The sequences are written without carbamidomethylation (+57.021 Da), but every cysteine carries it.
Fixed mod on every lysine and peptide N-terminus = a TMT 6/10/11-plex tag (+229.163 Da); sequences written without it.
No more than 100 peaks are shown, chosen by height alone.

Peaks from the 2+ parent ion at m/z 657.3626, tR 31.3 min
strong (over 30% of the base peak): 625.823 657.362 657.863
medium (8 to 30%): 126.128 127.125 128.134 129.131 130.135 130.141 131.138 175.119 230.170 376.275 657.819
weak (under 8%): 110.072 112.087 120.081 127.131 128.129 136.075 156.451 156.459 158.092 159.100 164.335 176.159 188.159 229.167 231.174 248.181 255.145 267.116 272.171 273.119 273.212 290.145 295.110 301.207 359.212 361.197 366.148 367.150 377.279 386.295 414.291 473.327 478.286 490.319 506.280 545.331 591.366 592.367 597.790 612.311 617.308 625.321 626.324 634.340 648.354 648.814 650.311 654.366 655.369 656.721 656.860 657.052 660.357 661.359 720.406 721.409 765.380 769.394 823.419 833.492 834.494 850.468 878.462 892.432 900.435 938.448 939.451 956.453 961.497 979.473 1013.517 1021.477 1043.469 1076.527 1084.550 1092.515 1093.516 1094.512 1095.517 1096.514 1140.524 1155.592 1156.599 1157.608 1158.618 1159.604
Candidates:
1. ALMDYDK (98%)
Calculated monoisotopic mass: 1312.7103 Da | Mass error: +0.3 ppm | Species: Oceanidesulfovibrio marinus | Measured neutral mass: 1312.711 Da | Order not fixed by the main ion series: none
Fragment assignments: 376.28 y1, 654.37 y3, 769.39 y4, 900.44 y5, 1013.52 y6, 301.21 b1, 414.29 b2, 545.33 b3, 660.36 b4, 823.42 b5, 938.45 b6, 273.21 a1, 386.30 a2, 648.35 p-H2O²⁺, 657.36 p²⁺, 136.08 immonium Y, 230.17 tag ion, 126.13 reporter, 127.13 reporter, 127.13 reporter, 128.13 reporter, 128.13 reporter, 129.13 reporter, 130.14 reporter, 130.14 reporter, 131.14 reporter, 231.17 tag ion iso1, 377.28 y1 iso1, 655.37 y3 iso1, 657.86 p²⁺ iso1, 661.36 b4 iso1, 939.45 b6 iso1

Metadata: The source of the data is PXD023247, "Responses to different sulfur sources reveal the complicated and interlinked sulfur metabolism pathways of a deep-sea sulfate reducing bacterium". The sample derives from Oceanidesulfovibrio marinus. Conditions of this sample: run type: fraction series; strain: CS1; material: cells. Digestion enzyme: trypsin. Mass spectrometer Q Exactive Plus, fragmentation HCD.